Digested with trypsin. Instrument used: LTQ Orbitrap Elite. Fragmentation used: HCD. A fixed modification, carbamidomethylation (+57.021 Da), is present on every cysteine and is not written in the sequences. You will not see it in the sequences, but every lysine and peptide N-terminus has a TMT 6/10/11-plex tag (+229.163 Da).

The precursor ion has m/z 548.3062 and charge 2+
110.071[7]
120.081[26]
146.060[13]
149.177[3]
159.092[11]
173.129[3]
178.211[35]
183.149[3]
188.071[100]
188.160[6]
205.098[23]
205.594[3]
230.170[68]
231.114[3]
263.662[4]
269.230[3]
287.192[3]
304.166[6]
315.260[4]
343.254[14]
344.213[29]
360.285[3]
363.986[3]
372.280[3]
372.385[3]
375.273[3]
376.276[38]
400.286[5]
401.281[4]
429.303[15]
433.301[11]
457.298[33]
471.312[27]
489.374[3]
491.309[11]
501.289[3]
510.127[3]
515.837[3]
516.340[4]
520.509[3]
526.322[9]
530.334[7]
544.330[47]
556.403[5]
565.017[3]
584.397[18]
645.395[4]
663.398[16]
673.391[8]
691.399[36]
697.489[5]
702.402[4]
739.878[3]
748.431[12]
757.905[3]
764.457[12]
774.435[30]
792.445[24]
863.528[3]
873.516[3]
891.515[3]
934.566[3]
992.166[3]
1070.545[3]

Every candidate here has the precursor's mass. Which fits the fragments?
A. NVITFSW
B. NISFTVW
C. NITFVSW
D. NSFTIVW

NISFTVW, candidate B.

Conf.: almost certain, 99%
Annotation: 120.081 Imm-F | 159.092 Imm-W | 205.098 y1 | 230.170 intact tag | 304.166 y2 | 344.213 b1 | 429.303 a2 | 457.298 b2 | 516.340 a3 | 526.322 b3-H2O | 544.330 b3 | 673.391 b4-H2O | 691.399 b4 | 764.457 a5 | 774.435 b5-H2O | 792.445 b5 | 891.515 b6